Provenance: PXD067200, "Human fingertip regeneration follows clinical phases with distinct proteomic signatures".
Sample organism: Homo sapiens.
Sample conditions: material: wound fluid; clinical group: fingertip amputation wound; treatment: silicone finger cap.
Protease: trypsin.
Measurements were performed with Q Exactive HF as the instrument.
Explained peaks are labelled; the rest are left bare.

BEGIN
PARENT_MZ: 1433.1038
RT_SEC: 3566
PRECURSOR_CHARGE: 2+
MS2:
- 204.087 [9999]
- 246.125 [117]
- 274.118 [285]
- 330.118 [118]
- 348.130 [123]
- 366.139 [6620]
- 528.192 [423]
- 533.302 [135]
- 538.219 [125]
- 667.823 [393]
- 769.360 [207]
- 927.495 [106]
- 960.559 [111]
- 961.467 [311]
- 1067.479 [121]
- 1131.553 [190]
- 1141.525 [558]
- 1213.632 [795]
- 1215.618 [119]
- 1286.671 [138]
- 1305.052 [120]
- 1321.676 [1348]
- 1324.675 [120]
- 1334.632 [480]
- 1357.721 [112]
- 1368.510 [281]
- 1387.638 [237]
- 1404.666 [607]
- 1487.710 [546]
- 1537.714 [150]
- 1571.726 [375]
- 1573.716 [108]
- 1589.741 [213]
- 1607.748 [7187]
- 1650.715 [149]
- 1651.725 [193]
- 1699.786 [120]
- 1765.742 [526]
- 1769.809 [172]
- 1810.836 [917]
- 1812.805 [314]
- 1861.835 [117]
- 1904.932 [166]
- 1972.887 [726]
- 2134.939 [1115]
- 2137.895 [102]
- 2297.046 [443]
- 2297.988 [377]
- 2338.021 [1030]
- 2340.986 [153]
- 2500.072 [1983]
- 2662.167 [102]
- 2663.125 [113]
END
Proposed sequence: no confident match
Measured neutral mass: 2864.193 Da